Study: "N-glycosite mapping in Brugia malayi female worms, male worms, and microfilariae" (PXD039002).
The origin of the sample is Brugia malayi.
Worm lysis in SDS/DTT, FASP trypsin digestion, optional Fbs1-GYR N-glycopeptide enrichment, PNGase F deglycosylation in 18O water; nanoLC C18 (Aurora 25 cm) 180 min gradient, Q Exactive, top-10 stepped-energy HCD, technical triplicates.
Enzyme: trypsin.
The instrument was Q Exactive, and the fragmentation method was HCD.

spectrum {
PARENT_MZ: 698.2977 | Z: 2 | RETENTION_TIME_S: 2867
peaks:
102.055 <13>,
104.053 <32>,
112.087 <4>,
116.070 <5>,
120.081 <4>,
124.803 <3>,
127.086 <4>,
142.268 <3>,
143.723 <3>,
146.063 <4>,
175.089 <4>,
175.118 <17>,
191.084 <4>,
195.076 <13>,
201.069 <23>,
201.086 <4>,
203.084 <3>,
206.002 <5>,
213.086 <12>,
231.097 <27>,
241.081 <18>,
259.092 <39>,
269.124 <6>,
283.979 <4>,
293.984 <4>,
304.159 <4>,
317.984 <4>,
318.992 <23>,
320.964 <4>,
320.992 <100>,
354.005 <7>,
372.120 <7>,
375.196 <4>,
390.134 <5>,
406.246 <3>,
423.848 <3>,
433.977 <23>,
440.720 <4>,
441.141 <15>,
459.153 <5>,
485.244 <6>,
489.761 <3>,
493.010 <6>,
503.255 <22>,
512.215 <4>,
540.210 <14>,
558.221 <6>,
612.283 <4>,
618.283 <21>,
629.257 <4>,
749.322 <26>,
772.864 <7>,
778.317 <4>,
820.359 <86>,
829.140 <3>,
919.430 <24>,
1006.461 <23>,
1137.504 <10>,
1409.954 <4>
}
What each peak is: y1 = 175.118 | y2 = 304.159 | y3 = 375.196 | y4 = 503.255 | y5 = 618.283 | y6 = 749.322 | y7 = 820.359 | y8 = 919.430 | y9 = 1006.461 | y10 = 1137.504 | b2 = 259.092 | b3 = 390.134 | b7 = 778.317 | y4-H2O = 485.244 | b2-H2O = 241.081 | b3-H2O = 372.120 | b4-H2O = 459.153 | b5-H2O = 558.221 | b6-H2O = 629.257 | a1 = 102.055 | a2 = 231.097 | internal AM-CO = 175.089 | internal AE = 201.086 | internal AM = 203.084 | immonium M = 104.053 | immonium R-NH3 = 112.087
Match: EEMSVAMDQAER (confident)
Modifications: none
Formula: C54H90N16O23S2
Theoretical neutral mass: 1394.5806 Da
Precursor error: +0.2 ppm
Intensity explained: 56%
Backbone bonds with an ion: 10 of 11
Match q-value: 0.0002
Neutral mass: 1394.581 Da
Order not shown by the fragments: none